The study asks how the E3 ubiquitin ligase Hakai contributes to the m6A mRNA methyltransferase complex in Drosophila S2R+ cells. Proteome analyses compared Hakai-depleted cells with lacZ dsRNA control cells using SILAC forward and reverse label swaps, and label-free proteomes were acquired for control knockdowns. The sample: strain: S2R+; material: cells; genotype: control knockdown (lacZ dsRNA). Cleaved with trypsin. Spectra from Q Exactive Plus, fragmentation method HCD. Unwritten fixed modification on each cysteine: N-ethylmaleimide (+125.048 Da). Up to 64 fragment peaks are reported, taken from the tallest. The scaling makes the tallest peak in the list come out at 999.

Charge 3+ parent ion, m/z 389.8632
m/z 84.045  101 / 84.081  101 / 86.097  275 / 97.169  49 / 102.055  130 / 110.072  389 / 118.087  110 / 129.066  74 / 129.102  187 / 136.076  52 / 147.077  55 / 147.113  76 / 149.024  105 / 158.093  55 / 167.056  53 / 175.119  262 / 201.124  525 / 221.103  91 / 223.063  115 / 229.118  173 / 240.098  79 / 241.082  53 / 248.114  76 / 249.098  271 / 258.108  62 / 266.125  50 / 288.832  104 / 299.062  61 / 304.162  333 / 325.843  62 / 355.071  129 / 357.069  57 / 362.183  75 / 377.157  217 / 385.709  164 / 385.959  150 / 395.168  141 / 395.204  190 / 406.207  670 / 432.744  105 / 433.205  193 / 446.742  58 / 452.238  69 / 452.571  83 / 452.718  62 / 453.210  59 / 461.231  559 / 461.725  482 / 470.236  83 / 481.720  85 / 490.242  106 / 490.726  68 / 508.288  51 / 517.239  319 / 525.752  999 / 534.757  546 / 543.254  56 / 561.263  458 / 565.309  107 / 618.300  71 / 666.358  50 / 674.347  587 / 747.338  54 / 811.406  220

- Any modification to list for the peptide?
  No, none to report.

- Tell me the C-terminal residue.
  R, that is, arginine.

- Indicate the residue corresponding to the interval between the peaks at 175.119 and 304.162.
  The peaks are 129.043 apart, matching glutamate (E) with residue mass 129.043.

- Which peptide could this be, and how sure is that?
  - VEQHLQEER (secure)

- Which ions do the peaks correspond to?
  175.119 (y1); 304.162 (y2); 433.205 (y3); 561.263 (y4); 674.347 (y5); 811.406 (y6); 406.207 (y6++); 470.236 (y7++); 534.757 (y8++); 229.118 (b2); 158.093 (y1-NH3); 543.254 (y4-H2O); 461.231 (y7-H2O++); 461.725 (y7-NH3++); 525.752 (y8-H2O++); 201.124 (a2); 240.098 (int. EQ-H2O); 258.108 (int. EQ); 266.125 (int. QH); 377.157 (int. EQH-H2O); 395.168 (int. EQH); 84.045 (immonium E-H2O); 86.097 (immonium L/I); 102.055 (immonium E); 110.072 (immonium H)

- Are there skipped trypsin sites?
  It has none.

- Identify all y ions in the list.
  y1, y2, y3, y4, y5, y6, y7 and y8.